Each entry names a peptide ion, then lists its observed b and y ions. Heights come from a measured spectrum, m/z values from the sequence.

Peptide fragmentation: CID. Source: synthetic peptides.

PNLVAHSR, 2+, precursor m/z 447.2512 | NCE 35
175.119 10 y1
212.103 51 b2
262.151 11 y2
285.161 3 y5^2
316.679 3 b6^2
325.187 61 b3
341.703 5 y6^2
360.195 7 b7^2
398.725 24 y7^2
399.210 35 y3
424.255 45 b4
470.247 100 y4
495.293 7 b5
569.315 87 y5
632.352 9 b6
682.399 54 y6
719.383 9 b7
796.442 12 y7

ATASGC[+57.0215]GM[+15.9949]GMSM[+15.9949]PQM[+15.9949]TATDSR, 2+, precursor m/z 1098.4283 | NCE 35
377.178 2 y3
478.226 9 y4
548.213 1 b6
549.263 10 y5
605.235 1 b7
628.766 1 y11^2
650.310 10 y6
722.797 2 y13^2
752.270 2 b8
796.315 1 y14^2
797.346 8 y7
809.292 1 b9
904.841 1 y16^2
925.404 2 y8
933.351 17 y17^2
940.332 7 b10
976.867 22 y18^2
1012.386 13 y19^2
1022.457 100 y9
1027.364 6 b11
1169.493 17 y10
1174.400 25 b12
1256.525 21 y11
1387.565 2 y12
1399.511 1 b14
1444.587 10 y13
1546.546 5 b15
1591.622 4 y14
1647.594 2 b16
1648.643 8 y15
1718.631 5 b17
1819.679 4 b18
1934.706 4 b19

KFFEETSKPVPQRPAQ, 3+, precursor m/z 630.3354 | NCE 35
212.123 1 b3^2
218.114 1 y2
236.137 1 y4^2
276.171 2 b2
300.167 1 y5^2
315.166 2 y3
341.166 1 b5^2
348.693 24 y6^2
398.227 1 y7^2
423.239 2 b3
435.206 2 b7^2
446.754 8 y8^2
471.267 3 y4
510.801 3 y9^2
547.779 5 b9^2
552.282 3 b4
554.317 2 y10^2
597.314 11 b10^2
599.326 5 y5
604.841 6 y11^2
645.840 1 b11^2
669.362 10 y12^2
681.324 5 b5
696.379 89 y6
709.869 1 b12^2
733.884 11 y13^2
782.372 6 b6
787.920 4 b13^2
795.447 4 y7
807.418 53 y14^2
836.446 1 b14^2
869.404 14 b7
871.965 16 b15^2
880.952 100 y15^2
892.500 37 y8
997.499 17 b8
1020.595 1 y9
1094.552 1 b9
1107.627 1 y10
1193.620 4 b10
1208.675 1 y11
1290.673 1 b11
1337.717 1 y12
1418.731 1 b12

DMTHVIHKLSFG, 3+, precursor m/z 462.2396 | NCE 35
223.108 6 y2
243.094 3 b4^2
247.075 11 b2
276.163 53 y5^2
310.140 4 y3
344.692 12 y6^2
348.122 20 b3
349.171 36 b6^2
401.235 14 y7^2
423.224 8 y4
450.769 73 y8^2
481.747 6 b8^2
485.181 4 b4
519.298 46 y9^2
538.289 10 b9^2
551.319 18 y5
569.822 100 y10^2
584.250 31 b5
635.342 12 y11^2
655.340 47 b11^2
688.378 12 y6
697.334 9 b6
801.462 8 y7
834.393 1 b7
900.530 7 y8
962.488 1 b8
1075.572 1 b9

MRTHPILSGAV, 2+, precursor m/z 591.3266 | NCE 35
189.123 1 y2
246.145 1 y3
288.149 1 b2
312.158 1 b5^2
333.177 3 y4
368.700 10 b6^2
389.197 1 b3
397.232 1 y8^2
425.242 17 b7^2
446.261 8 y5
468.758 16 b8^2
497.269 43 b9^2
525.806 2 y10^2
526.255 42 b4
532.787 100 b10^2
559.345 2 y6
623.308 2 b5
656.398 27 y7
736.392 25 b6
793.457 1 y8
849.476 20 b7
894.504 2 y9
936.508 2 b8
993.530 2 b9
1050.605 1 y10
1064.567 1 b10

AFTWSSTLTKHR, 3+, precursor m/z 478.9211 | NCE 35
156.593 1 y2^2
175.119 1 y1
219.113 10 b2
271.164 1 y4^2
312.178 1 y2
320.160 5 b3
327.706 1 y5^2
378.230 1 y6^2
421.746 2 y7^2
440.273 1 y3
465.262 14 y8^2
506.240 1 b4
541.320 1 y4
558.301 22 y9^2
562.293 1 b10^2
593.272 1 b5
608.825 100 y10^2
630.822 1 b11^2
654.405 1 y5
680.304 1 b6
682.359 1 y11^2
755.452 1 y6
781.352 1 b7
842.484 1 y7
995.483 1 b9
1123.578 1 b10

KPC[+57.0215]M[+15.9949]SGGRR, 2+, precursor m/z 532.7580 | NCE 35
175.119 31 y1
223.135 13 y4^2
226.155 7 b2
267.114 7 b4^2
331.220 25 y2
340.169 22 y6^2
386.186 29 b3
388.242 50 y3
420.184 53 y7^2
445.263 26 y4
468.711 100 y8^2
532.295 33 y5
533.221 12 b4
620.253 5 b5
677.275 47 b6
679.330 10 y6
734.296 23 b7
839.361 46 y7
890.397 29 b8
936.414 33 y8

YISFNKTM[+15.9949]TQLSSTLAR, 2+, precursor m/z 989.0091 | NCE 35
277.155 1 b2
359.240 3 y3
364.187 4 b3
438.251 2 y8^2
460.288 11 y4
488.775 1 y9^2
501.242 1 b8^2
511.255 3 b4
547.320 19 y5
551.766 1 b9^2
562.292 4 y10^2
612.816 3 y11^2
625.298 11 b5
634.352 39 y6
672.337 3 b11^2
676.864 11 y12^2
715.853 2 b12^2
733.885 20 y13^2
747.436 27 y7
753.393 19 b6
759.369 3 b13^2
807.419 27 y14^2
809.893 9 b14^2
850.935 91 y15^2
854.441 25 b7
866.435 6 b15^2
875.495 36 y8
901.953 8 b16^2
907.477 14 y16^2
976.542 45 y9
1001.476 7 b8
1102.524 10 b9
1123.578 44 y10
1224.625 100 y11
1230.582 6 b10
1343.666 12 b11
1352.720 29 y12
1430.698 6 b12
1466.763 18 y13
1517.730 3 b13
1613.832 3 y14
1618.778 3 b14
1700.864 9 y15
1731.862 2 b15
1802.899 10 b16
1813.948 1 y16